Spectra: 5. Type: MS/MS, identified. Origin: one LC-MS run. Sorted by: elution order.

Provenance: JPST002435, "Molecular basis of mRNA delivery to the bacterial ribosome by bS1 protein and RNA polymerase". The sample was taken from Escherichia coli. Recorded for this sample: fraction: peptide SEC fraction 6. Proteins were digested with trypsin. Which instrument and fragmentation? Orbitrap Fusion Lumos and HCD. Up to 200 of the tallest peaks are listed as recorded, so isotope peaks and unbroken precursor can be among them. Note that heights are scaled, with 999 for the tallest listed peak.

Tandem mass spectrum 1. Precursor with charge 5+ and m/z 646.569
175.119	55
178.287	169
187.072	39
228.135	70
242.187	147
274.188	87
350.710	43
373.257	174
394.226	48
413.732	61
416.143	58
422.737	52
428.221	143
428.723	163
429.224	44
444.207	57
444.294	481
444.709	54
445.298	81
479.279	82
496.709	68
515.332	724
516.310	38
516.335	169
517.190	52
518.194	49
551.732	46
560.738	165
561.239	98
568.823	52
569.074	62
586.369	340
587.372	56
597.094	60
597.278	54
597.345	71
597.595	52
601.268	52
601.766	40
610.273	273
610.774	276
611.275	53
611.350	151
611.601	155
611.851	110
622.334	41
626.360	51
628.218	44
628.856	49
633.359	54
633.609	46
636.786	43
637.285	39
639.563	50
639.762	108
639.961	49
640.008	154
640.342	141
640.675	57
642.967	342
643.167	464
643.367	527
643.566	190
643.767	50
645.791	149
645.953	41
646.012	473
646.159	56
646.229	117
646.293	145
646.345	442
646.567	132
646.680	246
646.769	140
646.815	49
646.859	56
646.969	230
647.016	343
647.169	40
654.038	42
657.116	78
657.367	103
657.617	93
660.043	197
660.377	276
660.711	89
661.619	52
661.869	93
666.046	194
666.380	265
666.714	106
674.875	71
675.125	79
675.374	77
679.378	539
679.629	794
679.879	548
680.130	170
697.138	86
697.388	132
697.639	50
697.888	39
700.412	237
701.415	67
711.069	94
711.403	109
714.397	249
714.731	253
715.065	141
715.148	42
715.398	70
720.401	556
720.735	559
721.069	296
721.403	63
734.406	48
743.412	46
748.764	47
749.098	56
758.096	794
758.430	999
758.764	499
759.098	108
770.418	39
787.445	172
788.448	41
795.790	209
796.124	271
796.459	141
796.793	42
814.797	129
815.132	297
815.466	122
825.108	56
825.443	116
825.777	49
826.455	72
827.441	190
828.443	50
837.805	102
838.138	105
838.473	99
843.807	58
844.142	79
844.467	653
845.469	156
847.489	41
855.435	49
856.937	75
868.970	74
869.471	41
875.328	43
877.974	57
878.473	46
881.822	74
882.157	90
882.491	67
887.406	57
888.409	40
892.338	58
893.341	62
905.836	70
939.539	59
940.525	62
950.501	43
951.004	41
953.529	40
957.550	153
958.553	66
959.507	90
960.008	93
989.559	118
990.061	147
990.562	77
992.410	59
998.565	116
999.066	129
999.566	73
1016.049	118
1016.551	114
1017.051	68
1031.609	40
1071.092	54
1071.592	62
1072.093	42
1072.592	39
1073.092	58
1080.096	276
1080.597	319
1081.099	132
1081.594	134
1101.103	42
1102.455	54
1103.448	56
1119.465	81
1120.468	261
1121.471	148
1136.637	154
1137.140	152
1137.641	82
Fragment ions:
y1 +R	175.119
y2 +V	274.188
y3 +V	373.257
y4 +A	444.294
y5 +A	515.332
y6 +A	586.369
y7 +N	700.412
y7 2+	350.710
y8 +S	787.445
y8 2+	394.226
y9 +G	844.467
y9 2+	422.737
y10 +L	957.550
y10 2+	479.279
y26 3+	940.525
b2 +KI	242.187
b18 2+	998.565
b18 3+	666.046
b19 2+ +Y	1080.096
b19 3+	720.401
b20 2+ +L	1136.637
b20 3+	758.096
b21 3+ +L	795.790
b22 3+ +G	814.797
b23 3+ +S	843.807
b24 3+ +N	881.822
y8-NH3	770.418
y9-NH3	827.441
y9-H2O 2+	413.732
y10-H2O	939.539
b18-H2O 2+	989.559
parent-H2O 5+	642.967
parent-NH3 5+	643.167
parent 5+	646.567
y4 isotope	445.298
y5 isotope	516.335
y6 isotope	587.372
parent-NH3 5+ isotope	643.367
parent-NH3 5+ 2nd isotope	643.566
parent-NH3 5+ 3rd isotope	643.767
parent 5+ isotope	646.769
parent 5+ 2nd isotope	646.969
parent 5+ 3rd isotope	647.169
b18 3+ isotope	666.380
b18 3+ 2nd isotope	666.714
y7 isotope	701.415
b19 3+ isotope	720.735
b19 3+ 2nd isotope	721.069
b19 3+ 3rd isotope	721.403
b20 3+ isotope	758.430
b20 3+ 2nd isotope	758.764
b20 3+ 3rd isotope	759.098
y8 isotope	788.448
b21 3+ isotope	796.124
b21 3+ 2nd isotope	796.459
b21 3+ 3rd isotope	796.793
b22 3+ isotope	815.132
b22 3+ 2nd isotope	815.466
y9-NH3 isotope	828.443
b23 3+ isotope	844.142
y9 isotope	845.469
b24 3+ isotope	882.157
b24 3+ 2nd isotope	882.491
y10 isotope	958.553
b18-H2O 2+ isotope	990.061
b18-H2O 2+ 2nd isotope	990.562
b18 2+ isotope	999.066
b18 2+ 2nd isotope	999.566
b19 2+ isotope	1080.597
b19 2+ 2nd isotope	1081.099
b19 2+ 3rd isotope	1081.594
b20 2+ isotope	1137.140
b20 2+ 2nd isotope	1137.641
Candidates:
1. KIPAHMIIIASHRPDITTYLLGSNAAAVVR 99%
Bonds covered: 14 of 29
Species: Escherichia coli
Observed mass: 3227.809 Da

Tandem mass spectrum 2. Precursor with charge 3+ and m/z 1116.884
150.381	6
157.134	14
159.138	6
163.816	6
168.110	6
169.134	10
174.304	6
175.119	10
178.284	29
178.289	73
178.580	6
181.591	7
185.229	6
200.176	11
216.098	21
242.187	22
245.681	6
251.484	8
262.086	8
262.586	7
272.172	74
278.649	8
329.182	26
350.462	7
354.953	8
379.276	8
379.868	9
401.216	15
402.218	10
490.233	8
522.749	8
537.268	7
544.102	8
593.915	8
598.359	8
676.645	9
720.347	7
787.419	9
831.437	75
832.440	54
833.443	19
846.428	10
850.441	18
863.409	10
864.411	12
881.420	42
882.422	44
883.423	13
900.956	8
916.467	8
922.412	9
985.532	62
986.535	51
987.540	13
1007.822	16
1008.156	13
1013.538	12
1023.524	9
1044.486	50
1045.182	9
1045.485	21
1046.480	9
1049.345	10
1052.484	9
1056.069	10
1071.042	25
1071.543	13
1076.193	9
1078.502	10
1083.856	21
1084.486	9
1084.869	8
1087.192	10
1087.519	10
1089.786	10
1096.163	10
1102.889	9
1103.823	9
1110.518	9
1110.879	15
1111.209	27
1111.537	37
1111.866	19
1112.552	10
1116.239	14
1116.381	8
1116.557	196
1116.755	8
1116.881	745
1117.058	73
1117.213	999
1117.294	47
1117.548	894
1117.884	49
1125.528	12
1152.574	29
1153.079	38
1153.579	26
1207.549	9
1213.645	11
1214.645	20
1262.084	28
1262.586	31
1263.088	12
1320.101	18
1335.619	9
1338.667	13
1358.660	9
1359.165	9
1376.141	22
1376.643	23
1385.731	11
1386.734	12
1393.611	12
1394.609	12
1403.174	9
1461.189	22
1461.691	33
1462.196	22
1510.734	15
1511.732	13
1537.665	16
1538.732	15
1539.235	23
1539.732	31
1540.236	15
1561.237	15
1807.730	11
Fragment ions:
y1 +R	175.119
y7	846.428
y12	1338.667
y19 2+	1078.502
y22 2+ +GYF	1262.084
y24 2+ +LD	1376.141
y26 2+ +GL	1461.189
y27 2+ +V	1510.734
y28 3+ +L	1045.182
b2 +TN	216.098
b3 +L	329.182
b6 +VGL	598.359
b25 2+	1358.660
parent-H2O 3+	1110.879
parent 3+	1116.881
parent-H2O 3+ isotope	1111.209
parent-H2O 3+ 2nd isotope	1111.537
parent-H2O 3+ 3rd isotope	1111.866
parent 3+ isotope	1117.213
parent 3+ 2nd isotope	1117.548
parent 3+ 3rd isotope	1117.884
y22 2+ isotope	1262.586
y22 2+ 2nd isotope	1263.088
b25 2+ isotope	1359.165
y24 2+ isotope	1376.643
y26 2+ isotope	1461.691
y26 2+ 2nd isotope	1462.196
Candidates:
1. TNLVGLLDGYFHHEADVEGGQHLNVNVMNR 90%
Bonds covered: 10 of 29
Species: Escherichia coli
Observed mass: 3347.630 Da

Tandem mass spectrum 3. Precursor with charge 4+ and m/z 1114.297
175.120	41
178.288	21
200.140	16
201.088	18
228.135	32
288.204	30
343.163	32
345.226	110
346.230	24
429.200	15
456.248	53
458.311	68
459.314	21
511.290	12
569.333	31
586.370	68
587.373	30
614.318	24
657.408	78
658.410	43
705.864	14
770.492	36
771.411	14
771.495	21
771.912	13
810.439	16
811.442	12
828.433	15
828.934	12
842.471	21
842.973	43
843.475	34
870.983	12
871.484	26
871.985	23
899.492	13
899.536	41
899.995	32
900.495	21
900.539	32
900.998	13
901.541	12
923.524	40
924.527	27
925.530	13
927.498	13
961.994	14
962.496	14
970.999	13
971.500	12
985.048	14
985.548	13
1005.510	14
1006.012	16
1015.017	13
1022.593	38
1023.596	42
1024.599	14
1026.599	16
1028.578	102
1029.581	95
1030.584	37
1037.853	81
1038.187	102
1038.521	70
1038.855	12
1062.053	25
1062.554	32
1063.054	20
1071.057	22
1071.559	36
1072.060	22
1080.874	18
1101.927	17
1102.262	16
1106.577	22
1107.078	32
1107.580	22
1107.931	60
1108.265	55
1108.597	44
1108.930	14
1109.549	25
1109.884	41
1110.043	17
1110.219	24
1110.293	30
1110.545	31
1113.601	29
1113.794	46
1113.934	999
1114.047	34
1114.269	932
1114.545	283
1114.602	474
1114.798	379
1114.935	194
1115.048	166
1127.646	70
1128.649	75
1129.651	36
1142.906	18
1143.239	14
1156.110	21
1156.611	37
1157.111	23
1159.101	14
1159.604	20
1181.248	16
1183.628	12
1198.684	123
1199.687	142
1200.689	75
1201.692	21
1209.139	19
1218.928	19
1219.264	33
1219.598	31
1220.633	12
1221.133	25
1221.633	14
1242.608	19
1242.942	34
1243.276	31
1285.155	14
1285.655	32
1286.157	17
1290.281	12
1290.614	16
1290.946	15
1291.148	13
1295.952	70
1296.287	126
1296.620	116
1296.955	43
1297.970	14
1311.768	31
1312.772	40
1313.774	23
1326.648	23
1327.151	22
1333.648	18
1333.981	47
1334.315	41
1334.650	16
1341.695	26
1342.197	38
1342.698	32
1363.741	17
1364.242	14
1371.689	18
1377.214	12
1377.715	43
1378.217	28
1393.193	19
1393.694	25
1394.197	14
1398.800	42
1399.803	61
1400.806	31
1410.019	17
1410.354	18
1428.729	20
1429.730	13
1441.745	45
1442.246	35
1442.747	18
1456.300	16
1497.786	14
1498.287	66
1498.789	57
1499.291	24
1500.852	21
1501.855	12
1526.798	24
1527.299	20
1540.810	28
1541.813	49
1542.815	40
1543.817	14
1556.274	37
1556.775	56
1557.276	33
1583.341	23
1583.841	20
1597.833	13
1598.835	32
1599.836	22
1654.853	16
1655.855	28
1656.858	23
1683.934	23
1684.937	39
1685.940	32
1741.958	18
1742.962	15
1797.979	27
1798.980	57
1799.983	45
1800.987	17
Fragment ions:
y1 +R	175.120
y9	1026.599
y22 2+	1291.148
y24 2+ +GF	1393.193
y26 3+ +TQ	1005.510
y27 2+ +P	1556.274
y27 3+	1037.853
y29 3+ +SQ	1109.549
y32 3+ +NDV	1218.928
y33 3+ +A	1242.608
y34 3+ +C(+57.02)	1295.952
y35 3+ +I	1333.648
b2 +NL	228.135
b3 +D	343.163
b4 +L	456.248
b5 +I	569.333
a2	200.140
y27 3+ isotope	1038.187
y27 3+ 2nd isotope	1038.521
y27 3+ 3rd isotope	1038.855
y29 3+ isotope	1109.884
y29 3+ 2nd isotope	1110.219
y29 3+ 3rd isotope	1110.545
y32 3+ isotope	1219.264
y32 3+ 2nd isotope	1219.598
y33 3+ isotope	1242.942
y33 3+ 2nd isotope	1243.276
y34 3+ isotope	1296.287
y34 3+ 2nd isotope	1296.620
y34 3+ 3rd isotope	1296.955
y35 3+ isotope	1333.981
y35 3+ 2nd isotope	1334.315
y35 3+ 3rd isotope	1334.650
y24 2+ isotope	1393.694
y24 2+ 2nd isotope	1394.197
y27 2+ isotope	1556.775
y27 2+ 2nd isotope	1557.276
Candidates:
1. NLDLIC(+57.02)ANDVSQPTQGFNSDNNALHLFWQDGDKVLPLER 90%
Bonds covered: 13 of 38
Species: Escherichia coli
Observed mass: 4453.159 Da
Probable co-eluting peptide: AELDGKPVIVC(+57.02)STGIGGPSTSIAVEELAQLGIR, charge 3, m/z 1113.26; its peaks: b2 201.088, y2 288.204, y3 345.226, b4 429.200, y4 458.311, y5 586.370, b6 614.318, y6 657.408, y7 770.492, b8 810.439, y8 899.536, b9 923.524, b10 1022.593, y9 1028.578, y10 1127.646, y11 1198.684, y12 1311.768, y13 1398.800, b15 1540.810, b16 1597.833, b17 1654.853, y16 1683.934, y18 1797.979

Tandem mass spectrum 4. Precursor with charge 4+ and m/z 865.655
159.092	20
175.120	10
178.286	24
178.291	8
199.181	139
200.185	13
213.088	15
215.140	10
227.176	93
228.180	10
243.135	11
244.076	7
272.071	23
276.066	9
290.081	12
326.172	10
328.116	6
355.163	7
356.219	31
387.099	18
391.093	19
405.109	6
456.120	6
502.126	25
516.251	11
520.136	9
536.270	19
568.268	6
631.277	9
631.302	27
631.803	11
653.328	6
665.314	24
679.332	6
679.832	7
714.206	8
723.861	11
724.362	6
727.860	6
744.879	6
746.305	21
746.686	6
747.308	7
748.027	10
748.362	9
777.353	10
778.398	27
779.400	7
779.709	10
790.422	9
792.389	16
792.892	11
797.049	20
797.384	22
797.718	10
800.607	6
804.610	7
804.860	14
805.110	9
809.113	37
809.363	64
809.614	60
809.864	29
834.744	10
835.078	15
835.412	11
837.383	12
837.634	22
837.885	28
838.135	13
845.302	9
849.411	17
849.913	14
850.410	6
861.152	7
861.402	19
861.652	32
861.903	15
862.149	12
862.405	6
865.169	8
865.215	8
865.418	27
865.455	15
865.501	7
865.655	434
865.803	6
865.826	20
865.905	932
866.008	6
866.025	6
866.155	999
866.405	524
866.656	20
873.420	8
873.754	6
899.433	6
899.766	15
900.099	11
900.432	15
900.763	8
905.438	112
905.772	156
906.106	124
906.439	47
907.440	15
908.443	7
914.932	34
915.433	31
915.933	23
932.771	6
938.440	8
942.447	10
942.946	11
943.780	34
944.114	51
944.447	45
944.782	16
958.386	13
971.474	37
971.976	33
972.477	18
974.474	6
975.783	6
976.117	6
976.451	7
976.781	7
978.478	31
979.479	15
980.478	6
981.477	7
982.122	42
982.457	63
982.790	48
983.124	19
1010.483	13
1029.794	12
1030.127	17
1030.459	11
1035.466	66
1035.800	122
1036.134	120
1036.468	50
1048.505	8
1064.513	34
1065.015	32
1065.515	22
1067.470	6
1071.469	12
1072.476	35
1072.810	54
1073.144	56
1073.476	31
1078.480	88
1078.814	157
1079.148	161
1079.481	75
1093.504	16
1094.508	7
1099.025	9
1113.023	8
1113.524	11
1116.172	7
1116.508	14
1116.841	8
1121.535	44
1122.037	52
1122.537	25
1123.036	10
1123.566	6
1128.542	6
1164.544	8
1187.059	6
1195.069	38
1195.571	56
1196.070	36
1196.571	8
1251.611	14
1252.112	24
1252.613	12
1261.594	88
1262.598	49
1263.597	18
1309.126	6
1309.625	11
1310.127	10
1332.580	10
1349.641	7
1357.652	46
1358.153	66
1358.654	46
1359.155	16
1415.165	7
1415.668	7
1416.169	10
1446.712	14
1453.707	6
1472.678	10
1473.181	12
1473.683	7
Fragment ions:
y1 +R	175.120
y4 +MMV	536.270
y5 +E	665.314
y6 +L	778.398
y8 +AE	978.478
y9 +D	1093.504
y10 +A	1164.544
y11 +P	1261.594
y11 2+	631.302
y13 +GK	1446.712
y13 2+	723.861
y14 2+ +H	792.389
y15 2+ +N	849.411
y16 2+ +M	914.932
y17 2+ +L	971.474
y18 2+ +W	1064.513
y19 2+ +N	1121.535
y19 3+	748.027
y20 2+ +F	1195.069
y20 3+	797.049
y21 2+ +L	1251.611
y21 3+	834.744
y22 2+ +D	1309.126
y23 2+ +P	1357.652
y23 3+	905.438
y24 2+ +D	1415.165
y24 3+	943.780
y25 2+ +D	1472.678
y25 3+	982.122
y26 3+ +C(+57.02)	1035.466
y27 3+ +E	1078.480
y27 4+	809.113
y28 3+ +L	1116.172
y28 4+	837.383
b2 +LL	227.176
b3 +E	356.219
b4 +C(+57.02)	516.251
b5 +D	631.277
b6 +D	746.305
b8 +PD	958.386
b9 +L	1071.469
b11 +FN	1332.580
y19-NH3 2+	1113.023
a2	199.181
parent-H2O 4+	861.152
parent-NH3 4+	861.402
parent 4+	865.655
internal DP	213.088
internal LE-CO	215.140
internal LE	243.135
internal EC(+57.02)-H2O	272.071
internal C(+57.02)D	276.066
internal EC(+57.02)	290.081
internal PDL	326.172
internal DDP	328.116
internal PADA	355.163
internal EC(+57.02)D-H2O	387.099
internal C(+57.02)DD	391.093
internal EC(+57.02)D	405.109
internal EC(+57.02)DD	520.136
immonium W	159.092
a2 isotope	200.185
b2 isotope	228.180
y11 2+ isotope	631.803
y13 2+ isotope	724.362
b6 isotope	747.308
y19 3+ isotope	748.362
y6 isotope	779.400
y14 2+ isotope	792.892
y20 3+ isotope	797.384
y20 3+ 2nd isotope	797.718
y27 4+ isotope	809.363
y27 4+ 2nd isotope	809.614
y27 4+ 3rd isotope	809.864
y21 3+ isotope	835.078
y21 3+ 2nd isotope	835.412
y28 4+ isotope	837.634
y28 4+ 2nd isotope	837.885
y28 4+ 3rd isotope	838.135
y15 2+ isotope	849.913
y15 2+ 2nd isotope	850.410
parent-NH3 4+ isotope	861.652
parent-NH3 4+ 2nd isotope	861.903
parent-NH3 4+ 3rd isotope	862.149
parent 4+ isotope	865.905
parent 4+ 2nd isotope	866.155
parent 4+ 3rd isotope	866.405
y23 3+ isotope	905.772
y23 3+ 2nd isotope	906.106
y23 3+ 3rd isotope	906.439
y16 2+ isotope	915.433
y16 2+ 2nd isotope	915.933
y24 3+ isotope	944.114
y24 3+ 2nd isotope	944.447
y24 3+ 3rd isotope	944.782
y17 2+ isotope	971.976
y17 2+ 2nd isotope	972.477
y8 isotope	979.479
y8 2nd isotope	980.478
y8 3rd isotope	981.477
y25 3+ isotope	982.457
y25 3+ 2nd isotope	982.790
y25 3+ 3rd isotope	983.124
y26 3+ isotope	1035.800
y26 3+ 2nd isotope	1036.134
y26 3+ 3rd isotope	1036.468
y18 2+ isotope	1065.015
y18 2+ 2nd isotope	1065.515
y27 3+ isotope	1078.814
y27 3+ 2nd isotope	1079.148
y27 3+ 3rd isotope	1079.481
y9 isotope	1094.508
y19-NH3 2+ isotope	1113.524
y28 3+ isotope	1116.508
y28 3+ 2nd isotope	1116.841
y19 2+ isotope	1122.037
y19 2+ 2nd isotope	1122.537
y19 2+ 3rd isotope	1123.036
y20 2+ isotope	1195.571
y20 2+ 2nd isotope	1196.070
y20 2+ 3rd isotope	1196.571
y21 2+ isotope	1252.112
y21 2+ 2nd isotope	1252.613
y11 isotope	1262.598
y11 2nd isotope	1263.597
y22 2+ isotope	1309.625
y22 2+ 2nd isotope	1310.127
y23 2+ isotope	1358.153
y23 2+ 2nd isotope	1358.654
y23 2+ 3rd isotope	1359.155
y24 2+ isotope	1415.668
y24 2+ 2nd isotope	1416.169
y25 2+ isotope	1473.181
y25 2+ 2nd isotope	1473.683
Candidates:
1. LLEC(+57.02)DDPDLFNWLMNHGKPADAELEMMVR 99%
Bonds covered: 24 of 28
Species: Escherichia coli
Observed mass: 3458.591 Da

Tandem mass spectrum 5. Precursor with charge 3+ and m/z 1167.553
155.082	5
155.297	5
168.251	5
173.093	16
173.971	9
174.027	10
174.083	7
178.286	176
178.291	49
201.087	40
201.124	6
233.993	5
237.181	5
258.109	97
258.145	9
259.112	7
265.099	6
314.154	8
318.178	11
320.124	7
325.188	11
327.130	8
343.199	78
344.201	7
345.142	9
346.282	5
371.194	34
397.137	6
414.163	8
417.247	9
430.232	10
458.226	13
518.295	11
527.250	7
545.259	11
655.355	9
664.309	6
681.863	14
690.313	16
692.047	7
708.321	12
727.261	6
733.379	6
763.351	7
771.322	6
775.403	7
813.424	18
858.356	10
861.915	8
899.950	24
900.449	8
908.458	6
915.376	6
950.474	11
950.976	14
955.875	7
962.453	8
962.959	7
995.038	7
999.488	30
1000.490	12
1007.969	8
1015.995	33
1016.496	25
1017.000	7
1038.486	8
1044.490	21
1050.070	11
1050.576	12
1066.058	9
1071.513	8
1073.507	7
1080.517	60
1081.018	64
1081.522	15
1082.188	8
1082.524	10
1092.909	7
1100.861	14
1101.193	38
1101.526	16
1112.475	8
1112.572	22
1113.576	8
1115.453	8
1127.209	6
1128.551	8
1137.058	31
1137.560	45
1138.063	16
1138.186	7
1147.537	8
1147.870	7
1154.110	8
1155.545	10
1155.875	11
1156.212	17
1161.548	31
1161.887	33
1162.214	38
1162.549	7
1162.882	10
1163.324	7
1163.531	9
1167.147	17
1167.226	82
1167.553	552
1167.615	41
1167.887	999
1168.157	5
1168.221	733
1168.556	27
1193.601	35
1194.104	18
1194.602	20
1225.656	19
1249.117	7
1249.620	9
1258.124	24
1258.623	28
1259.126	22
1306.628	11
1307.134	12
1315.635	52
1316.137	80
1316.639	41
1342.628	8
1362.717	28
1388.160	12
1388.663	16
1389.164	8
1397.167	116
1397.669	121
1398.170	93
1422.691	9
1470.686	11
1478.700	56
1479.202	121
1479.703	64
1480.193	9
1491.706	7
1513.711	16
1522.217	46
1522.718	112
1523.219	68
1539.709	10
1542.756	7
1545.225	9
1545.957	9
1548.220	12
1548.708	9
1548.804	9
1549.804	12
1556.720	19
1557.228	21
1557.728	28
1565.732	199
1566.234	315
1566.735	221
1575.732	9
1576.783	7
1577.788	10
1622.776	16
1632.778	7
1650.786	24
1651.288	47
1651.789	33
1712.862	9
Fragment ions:
y3 +NGK	318.178
y4 +V	417.247
y5 +T	518.295
y6 +H	655.355
y8 +GT	813.424
y10 +GE	999.488
y11 +L	1112.572
y12 +L	1225.656
y13 +H	1362.717
y13 2+	681.863
y14 +W	1548.804
y16 2+ +SY	899.950
y17 2+ +T	950.474
y18 2+ +M	1015.995
y19 2+ +E	1080.517
y20 2+ +I	1137.058
y21 2+ +L	1193.601
y22 2+ +E	1258.124
y23 2+ +D	1315.635
y24 2+ +Y	1397.167
y25 2+ +Y	1478.700
y26 2+ +S	1522.217
y27 2+ +S	1565.732
y29 2+ +GI	1650.786
y29 3+	1100.861
b2 +AE	201.087
b3 +G	258.109
b4 +I	371.194
b5 +S	458.226
b6 +S	545.259
b7 +Y	708.321
b10 +YDE	1115.453
y19-H2O 2+	1071.513
y20-NH3 2+	1128.551
y22-H2O 2+	1249.117
y23-H2O 2+	1306.628
y24-H2O 2+	1388.160
y26-NH3 2+	1513.711
y27-H2O 2+	1556.720
b6-H2O	527.250
b7-H2O	690.313
a2	173.093
a4	343.199
a5	430.232
parent-H2O 3+	1161.548
parent 3+	1167.553
internal IS	201.124
internal GIS	258.145
internal GEGT	345.142
b3 isotope	259.112
a4 isotope	344.201
y16 2+ isotope	900.449
y17 2+ isotope	950.976
y10 isotope	1000.490
y18 2+ isotope	1016.496
y18 2+ 2nd isotope	1017.000
y19 2+ isotope	1081.018
y19 2+ 2nd isotope	1081.522
y29 3+ isotope	1101.193
y29 3+ 2nd isotope	1101.526
y11 isotope	1113.576
y20 2+ isotope	1137.560
y20 2+ 2nd isotope	1138.063
parent-H2O 3+ isotope	1161.887
parent-H2O 3+ 2nd isotope	1162.214
parent-H2O 3+ 3rd isotope	1162.549
parent 3+ isotope	1167.887
parent 3+ 2nd isotope	1168.221
parent 3+ 3rd isotope	1168.556
y21 2+ isotope	1194.104
y21 2+ 2nd isotope	1194.602
y22-H2O 2+ isotope	1249.620
y22 2+ isotope	1258.623
y22 2+ 2nd isotope	1259.126
y23-H2O 2+ isotope	1307.134
y23 2+ isotope	1316.137
y23 2+ 2nd isotope	1316.639
y24-H2O 2+ isotope	1388.663
y24-H2O 2+ 2nd isotope	1389.164
y24 2+ isotope	1397.669
y24 2+ 2nd isotope	1398.170
y25 2+ isotope	1479.202
y25 2+ 2nd isotope	1479.703
y25 2+ 3rd isotope	1480.193
y26 2+ isotope	1522.718
y26 2+ 2nd isotope	1523.219
y14 isotope	1549.804
y27-H2O 2+ isotope	1557.228
y27-H2O 2+ 2nd isotope	1557.728
y27 2+ isotope	1566.234
y27 2+ 2nd isotope	1566.735
y29 2+ isotope	1651.288
y29 2+ 2nd isotope	1651.789
Candidates:
1. AEGISSYYDELIEMTSYWHLLGEGTHTVNGK 99%
Bonds covered: 24 of 30
Species: Escherichia coli
Observed mass: 3499.637 Da